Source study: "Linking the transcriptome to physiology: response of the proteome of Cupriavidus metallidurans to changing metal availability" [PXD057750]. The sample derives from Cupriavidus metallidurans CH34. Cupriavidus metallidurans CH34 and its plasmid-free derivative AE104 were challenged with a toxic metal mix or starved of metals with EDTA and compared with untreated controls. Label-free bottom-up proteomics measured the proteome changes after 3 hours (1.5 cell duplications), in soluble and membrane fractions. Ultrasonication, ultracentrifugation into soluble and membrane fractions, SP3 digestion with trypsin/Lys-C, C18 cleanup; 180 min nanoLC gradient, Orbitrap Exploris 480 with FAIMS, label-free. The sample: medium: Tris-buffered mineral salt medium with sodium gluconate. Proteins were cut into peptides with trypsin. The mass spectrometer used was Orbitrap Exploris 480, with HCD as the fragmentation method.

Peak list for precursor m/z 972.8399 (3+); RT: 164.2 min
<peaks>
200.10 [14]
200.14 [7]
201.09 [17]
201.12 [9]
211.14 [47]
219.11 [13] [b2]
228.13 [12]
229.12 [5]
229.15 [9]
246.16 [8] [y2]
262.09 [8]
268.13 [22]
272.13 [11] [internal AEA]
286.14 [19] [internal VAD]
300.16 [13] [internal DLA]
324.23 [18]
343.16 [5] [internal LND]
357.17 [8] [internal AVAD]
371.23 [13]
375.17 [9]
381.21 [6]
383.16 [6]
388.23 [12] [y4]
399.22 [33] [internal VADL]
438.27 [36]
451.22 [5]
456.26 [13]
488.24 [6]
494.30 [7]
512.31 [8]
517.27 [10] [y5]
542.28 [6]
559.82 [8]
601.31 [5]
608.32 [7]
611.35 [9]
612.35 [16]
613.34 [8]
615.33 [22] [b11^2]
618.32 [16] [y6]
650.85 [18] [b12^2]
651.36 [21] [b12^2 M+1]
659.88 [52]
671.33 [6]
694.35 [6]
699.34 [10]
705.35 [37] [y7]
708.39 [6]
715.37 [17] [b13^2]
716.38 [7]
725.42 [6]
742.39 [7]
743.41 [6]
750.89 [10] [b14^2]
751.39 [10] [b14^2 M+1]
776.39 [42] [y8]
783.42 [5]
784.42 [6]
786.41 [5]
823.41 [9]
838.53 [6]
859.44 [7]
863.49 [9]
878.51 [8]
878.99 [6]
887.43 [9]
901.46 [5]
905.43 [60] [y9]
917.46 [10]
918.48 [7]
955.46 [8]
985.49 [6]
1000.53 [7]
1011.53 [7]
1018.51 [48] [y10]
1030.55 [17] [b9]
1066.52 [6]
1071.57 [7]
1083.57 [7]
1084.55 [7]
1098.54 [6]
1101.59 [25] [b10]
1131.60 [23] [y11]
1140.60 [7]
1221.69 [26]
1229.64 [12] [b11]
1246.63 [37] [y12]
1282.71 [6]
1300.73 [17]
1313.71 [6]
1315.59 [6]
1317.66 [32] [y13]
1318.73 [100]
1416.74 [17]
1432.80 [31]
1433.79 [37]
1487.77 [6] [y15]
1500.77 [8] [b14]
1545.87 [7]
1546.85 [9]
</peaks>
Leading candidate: AFLNDKLDLAQAEAVADLIEASTEAAAR
Match probability: 99%
Other contenders: none close
Mods: none; Molecular formula: C126H206N34O45; Mass error: +3.5 ppm; Share of listed intensity explained: 41%; Bond coverage: 18 of 27; Protein match: tRNA modification GTPase MnmE (mnmE, Q1LH94); Protein's organism: Cupriavidus metallidurans; Observed mass: 2915.498 Da; Order not shown by the fragments: A1-F2, L3-L9, A27-R28